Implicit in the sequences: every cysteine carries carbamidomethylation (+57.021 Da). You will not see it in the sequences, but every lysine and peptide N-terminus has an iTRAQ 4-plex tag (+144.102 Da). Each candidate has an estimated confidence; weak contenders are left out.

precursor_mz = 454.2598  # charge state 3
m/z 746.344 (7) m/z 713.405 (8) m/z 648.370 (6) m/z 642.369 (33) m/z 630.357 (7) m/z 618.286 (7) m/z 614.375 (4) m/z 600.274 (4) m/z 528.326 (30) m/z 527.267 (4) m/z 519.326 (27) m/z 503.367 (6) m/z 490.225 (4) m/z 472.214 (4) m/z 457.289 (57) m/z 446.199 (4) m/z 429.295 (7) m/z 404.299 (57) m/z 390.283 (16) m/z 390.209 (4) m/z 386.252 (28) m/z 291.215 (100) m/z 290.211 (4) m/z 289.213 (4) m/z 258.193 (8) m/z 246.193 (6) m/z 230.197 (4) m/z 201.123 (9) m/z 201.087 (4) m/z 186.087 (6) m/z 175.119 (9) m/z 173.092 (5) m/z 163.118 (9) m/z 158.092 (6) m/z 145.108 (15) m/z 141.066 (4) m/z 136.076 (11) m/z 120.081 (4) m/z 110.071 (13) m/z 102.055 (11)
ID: LQAANAEDIK (confidence 0.99)
Mods: only the fixed ones
Elemental formula: C53[13C]6H101N15[15N]2O19
Calculated mass: 1359.7602 Da
Precursor mass error: -1.9 ppm
Intensity explained: 76%
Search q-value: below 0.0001
Protein match: Nucleobindin-1 (Nucb1, Q02819)
Organism: Mus musculus
Precursor neutral mass: 1359.758 Da
Order taken from the database: none
Peak annotations: y1 = 291.215, y2 = 404.299, y3 = 519.326, y4 = 648.370, b1 = 258.193, b2 = 386.252, b3 = 457.289, b4 = 528.326, b5 = 642.369, b6 = 713.405, y4-18 = 630.357, a1 = 230.197, a3 = 429.295, a5 = 614.375, int AN-28 = 158.092, int AE-28 = 173.092, int AN = 186.087, int AE = 201.087, immonium E = 102.055, whole tag = 145.108

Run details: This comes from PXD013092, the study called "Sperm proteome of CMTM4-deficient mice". The biological source of the sample is Mus musculus. Sample conditions: material: sperm; itraq mix: Cmtm4 knockout and wild type. Protein digestion was performed with trypsin. Run on Q Exactive.